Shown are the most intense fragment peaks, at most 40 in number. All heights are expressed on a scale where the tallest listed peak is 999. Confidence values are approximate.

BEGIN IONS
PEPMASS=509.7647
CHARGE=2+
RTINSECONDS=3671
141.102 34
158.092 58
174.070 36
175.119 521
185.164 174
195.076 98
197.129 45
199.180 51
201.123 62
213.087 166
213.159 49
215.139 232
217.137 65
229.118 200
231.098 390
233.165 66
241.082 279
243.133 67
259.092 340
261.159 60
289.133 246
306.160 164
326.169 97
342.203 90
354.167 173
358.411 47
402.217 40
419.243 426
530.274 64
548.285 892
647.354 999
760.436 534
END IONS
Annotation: y1 +R = 175.12, y2 +M = 306.16, y3 +L = 419.24, y4 +E = 548.29, y5 +V = 647.35, y6 +I = 760.44, b2 +EE = 259.09, y1-NH3 = 158.09, y2-NH3 = 289.13, y3-NH3 = 402.22, y4-H2O = 530.27, b2-H2O = 241.08, b3-H2O = 354.17, a2 = 231.10, int. IV-CO = 185.16, int. VE-CO = 201.12, int. IV = 213.16, int. EI-CO = 215.14, int. VE = 229.12, int. EI = 243.13, int. EIV = 342.20
Possible identities:
1. EEIVELMR, 99%
Modified residues: none
Theoretical neutral mass: 1017.5165 Da
Precursor mass error: -1.6 ppm
Matched intensity: 89%
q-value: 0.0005

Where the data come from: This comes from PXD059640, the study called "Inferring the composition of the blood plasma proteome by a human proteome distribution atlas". Sample: Homo sapiens. Proteolysis: trypsin. Fragmentation: HCD; instrument: Q Exactive.